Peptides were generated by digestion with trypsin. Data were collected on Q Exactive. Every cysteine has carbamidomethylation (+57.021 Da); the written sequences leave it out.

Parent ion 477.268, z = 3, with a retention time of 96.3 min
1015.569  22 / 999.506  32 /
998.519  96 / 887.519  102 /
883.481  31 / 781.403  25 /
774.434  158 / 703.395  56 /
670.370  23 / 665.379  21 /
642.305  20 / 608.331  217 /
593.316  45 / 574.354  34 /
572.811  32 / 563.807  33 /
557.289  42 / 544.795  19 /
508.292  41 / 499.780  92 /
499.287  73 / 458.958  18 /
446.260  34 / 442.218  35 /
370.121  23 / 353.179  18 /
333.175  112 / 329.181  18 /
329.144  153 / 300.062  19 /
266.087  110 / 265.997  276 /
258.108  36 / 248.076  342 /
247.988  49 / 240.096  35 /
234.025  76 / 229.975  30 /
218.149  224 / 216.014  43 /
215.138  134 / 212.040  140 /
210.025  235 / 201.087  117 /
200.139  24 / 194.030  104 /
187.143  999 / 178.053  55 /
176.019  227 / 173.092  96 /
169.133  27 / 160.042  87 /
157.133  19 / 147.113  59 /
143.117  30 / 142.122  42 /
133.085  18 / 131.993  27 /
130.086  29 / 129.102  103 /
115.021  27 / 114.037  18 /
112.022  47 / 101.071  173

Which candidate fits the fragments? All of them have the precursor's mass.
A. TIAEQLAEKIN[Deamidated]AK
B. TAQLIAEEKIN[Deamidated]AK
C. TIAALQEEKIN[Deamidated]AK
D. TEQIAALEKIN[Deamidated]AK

Answer: A
Looking at matched b and y ions, we get 13 for A, 7 for B, 9 for C and 7 for D.

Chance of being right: 99%
Interpreted peaks: imm Q = 101.071; y1-H2O = 129.102; y1-NH3 = 130.086; y1 = 147.113; AE-CO internal = 173.092; a2 = 187.143; y2-H2O = 200.139; AE internal = 201.087; b2 = 215.138; y2 = 218.149; EQ-H2O internal = 240.096; EQ internal = 258.108; AEQ internal = 329.144; AEK internal = 329.181; y3 = 333.175; y4 = 446.260; y9-H2O++ = 499.287; y9-NH3++ = 499.780; y9++ = 508.292; y10-H2O++ = 563.807; y10++ = 572.811; y5 = 574.354; y11++ = 608.331; y6 = 703.395; y7 = 774.434; y8 = 887.519; y9 = 1015.569